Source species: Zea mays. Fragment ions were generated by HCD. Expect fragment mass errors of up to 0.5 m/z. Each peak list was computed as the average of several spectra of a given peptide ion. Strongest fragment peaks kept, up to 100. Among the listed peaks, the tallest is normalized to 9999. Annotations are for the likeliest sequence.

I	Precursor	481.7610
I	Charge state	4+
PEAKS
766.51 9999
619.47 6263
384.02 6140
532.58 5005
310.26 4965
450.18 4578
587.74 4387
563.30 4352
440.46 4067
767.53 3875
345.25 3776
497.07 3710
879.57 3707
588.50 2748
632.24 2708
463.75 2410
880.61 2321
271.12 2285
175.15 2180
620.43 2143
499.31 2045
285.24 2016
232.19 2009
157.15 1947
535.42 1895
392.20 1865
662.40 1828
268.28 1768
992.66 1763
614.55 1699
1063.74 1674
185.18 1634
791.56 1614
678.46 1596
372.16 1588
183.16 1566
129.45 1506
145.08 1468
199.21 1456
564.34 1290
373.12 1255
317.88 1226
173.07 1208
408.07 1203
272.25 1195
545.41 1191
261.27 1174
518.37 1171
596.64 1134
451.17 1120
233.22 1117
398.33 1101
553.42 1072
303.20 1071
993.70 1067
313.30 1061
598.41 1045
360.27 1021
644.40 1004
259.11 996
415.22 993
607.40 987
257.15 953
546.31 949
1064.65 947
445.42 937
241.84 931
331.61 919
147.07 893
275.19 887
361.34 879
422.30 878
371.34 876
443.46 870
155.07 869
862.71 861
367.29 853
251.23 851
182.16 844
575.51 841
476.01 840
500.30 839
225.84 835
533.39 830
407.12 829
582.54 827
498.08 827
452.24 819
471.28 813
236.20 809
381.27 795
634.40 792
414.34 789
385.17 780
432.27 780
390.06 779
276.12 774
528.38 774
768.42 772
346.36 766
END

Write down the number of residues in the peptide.
17 residues in total.

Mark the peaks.
157.15 [b2-H2O or y1-H2O] | 175.15 [y1 or b2] | 232.19 [y2] | 241.84 [y4++] | 275.19 [a3] | 303.20 [b3] | 310.26 [y5++] | 345.25 [y3] | 384.02 [y6++] | 432.27 [b4-H2O] | 440.46 [y7++] | 450.18 [b4] | 451.17 [b4 isotope] | 497.07 [y8++] | 532.58 [y9++] | 563.30 [b5] | 564.34 [b5 isotope] | 596.64 [y10++] | 619.47 [y5] | 620.43 [y5 isotope] | 634.40 [a6] | 644.40 [b6-H2O or b12-H2O++] | 662.40 [b6] | 766.51 [y6] | 767.53 [y6 isotope] | 879.57 [y7] | 880.61 [y7 isotope] | 992.66 [y8] | 993.70 [y8 isotope] | 1063.74 [y9] | 1064.65 [y9 isotope]

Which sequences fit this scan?
1. SSQM[Oxidation]LVAQALIFHHLGR	very strong, 99%

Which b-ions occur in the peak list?
b3, b4, b5 and b6.

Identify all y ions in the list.
y2, y3, y4, y5, y6, y7, y8, y9 and y10.

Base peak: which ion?
The signal at m/z 766.51 is annotated y6: the last 6 residues (FHHLGR), charge 1+.

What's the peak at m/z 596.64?
For m/z 596.64, the assignment is y10++: the last 10 residues (QALIFHHLGR), charge 2+.